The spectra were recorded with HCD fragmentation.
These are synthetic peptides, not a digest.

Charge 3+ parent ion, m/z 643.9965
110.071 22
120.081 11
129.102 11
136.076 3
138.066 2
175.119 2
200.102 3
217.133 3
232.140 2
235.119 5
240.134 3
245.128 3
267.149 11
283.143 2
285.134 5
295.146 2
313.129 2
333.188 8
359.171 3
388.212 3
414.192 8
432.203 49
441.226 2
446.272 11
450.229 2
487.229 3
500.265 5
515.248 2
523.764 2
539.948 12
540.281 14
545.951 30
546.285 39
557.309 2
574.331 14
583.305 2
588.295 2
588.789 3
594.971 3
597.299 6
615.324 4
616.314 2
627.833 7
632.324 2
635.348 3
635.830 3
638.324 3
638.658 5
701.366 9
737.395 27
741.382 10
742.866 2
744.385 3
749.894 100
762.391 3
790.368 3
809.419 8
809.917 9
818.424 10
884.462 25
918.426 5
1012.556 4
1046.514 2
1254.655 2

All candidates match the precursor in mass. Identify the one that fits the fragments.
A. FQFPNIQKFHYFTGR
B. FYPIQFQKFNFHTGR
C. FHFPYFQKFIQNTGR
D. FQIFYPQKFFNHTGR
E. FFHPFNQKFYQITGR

The answer is E, FFHPFNQKFYQITGR.

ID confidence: 99%
Peak labels: y1 175.119, y2 232.140, y3 333.188, y4 446.272, y5 574.331, y6 737.395, y7 884.462, y8 1012.556, y10 1254.655, y10^2 627.833, y11^2 701.366, y12^2 749.894, y12^3 500.265, y13^2 818.424, y13^3 545.951, y14^3 594.971, b2 295.146, b3 432.203, b6 790.368, b7 918.426, b8 1046.514, b8^2 523.764, b9^2 597.299, b11^2 742.866, y5-NH3 557.309, y12-NH3^2 741.382, y13-H2O^2 809.419, y13-NH3^2 809.917, b3-H2O 414.192, b8-NH3^2 515.248, b9-H2O^2 588.295, b9-NH3^2 588.789, a2 267.149, prec-NH3^3 638.324, int(PF-CO) 217.133, int(HP) 235.119, int(PF) 245.128, int(FH) 285.134, int(PFN) 359.171, int(PFNQ) 487.229, int(PFNQK) 615.324, int(PFNQKF) 762.391, Imm-H 110.071, Imm-F 120.081, Imm-Y 136.076, y13^3+i 546.285, prec-NH3^3+i 638.658